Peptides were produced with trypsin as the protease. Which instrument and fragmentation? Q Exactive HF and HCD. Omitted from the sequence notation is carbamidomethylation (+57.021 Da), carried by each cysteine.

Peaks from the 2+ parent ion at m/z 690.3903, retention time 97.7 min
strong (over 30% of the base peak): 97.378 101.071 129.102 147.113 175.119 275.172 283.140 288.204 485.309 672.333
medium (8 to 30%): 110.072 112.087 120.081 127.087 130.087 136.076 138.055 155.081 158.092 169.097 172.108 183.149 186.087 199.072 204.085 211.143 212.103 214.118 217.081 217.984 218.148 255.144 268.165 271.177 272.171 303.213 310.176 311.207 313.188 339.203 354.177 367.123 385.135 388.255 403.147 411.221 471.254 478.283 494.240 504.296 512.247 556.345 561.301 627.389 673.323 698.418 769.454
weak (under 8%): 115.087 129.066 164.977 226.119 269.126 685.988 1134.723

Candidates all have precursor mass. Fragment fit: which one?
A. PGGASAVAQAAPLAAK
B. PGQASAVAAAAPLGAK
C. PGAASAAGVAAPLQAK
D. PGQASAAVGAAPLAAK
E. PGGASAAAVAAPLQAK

B: PGQASAVAAAAPLGAK. Matched b and y fragment ions: 6 for A, 13 for B, 7 for C, 7 for D and 9 for E.

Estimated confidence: firm, 99%
Matched peaks: {"b3": 283.140, "y5": 485.309, "imm Q": 101.071, "y1": 147.113, "y1-H2O": 129.102, "y3": 275.172, "internal APLG": 339.203, "b4": 354.177, "y6": 556.345, "b2": 155.081, "y9": 769.454, "a3": 255.144, "internal PLG": 268.165, "internal AAA": 214.118, "y4": 388.255, "y2": 218.148, "y8": 698.418, "b6-H2O": 494.240, "b6": 512.247, "a2": 127.087, "internal AVAA": 313.188, "y7": 627.389, "y1-NH3": 130.087}